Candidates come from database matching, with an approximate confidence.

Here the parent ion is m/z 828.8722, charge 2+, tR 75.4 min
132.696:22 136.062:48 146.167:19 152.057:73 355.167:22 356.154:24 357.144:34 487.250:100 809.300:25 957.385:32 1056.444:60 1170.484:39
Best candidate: KPDDDEEGAVNPGSNL, 60%
Assigned peaks:
y5	487.25
b9	957.39
b10	1056.44
b11	1170.48
internal NPGS	356.15

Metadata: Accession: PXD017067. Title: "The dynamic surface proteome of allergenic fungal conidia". The study profiles surface-exposed and secreted proteins of allergenic fungal conidia by trypsin shaving, comparing the Aspergillus fumigatus surface proteome across growth temperatures and germination stages, and extends the comparison to Alternaria alternata, Penicillium rubens and Cladosporium herbarum. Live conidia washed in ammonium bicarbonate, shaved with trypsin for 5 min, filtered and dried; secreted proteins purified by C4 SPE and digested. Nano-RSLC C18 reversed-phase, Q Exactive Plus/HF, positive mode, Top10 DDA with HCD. Conditions of this sample: strain: CEA10; material: resting conidia. Protein cleavage by trypsin.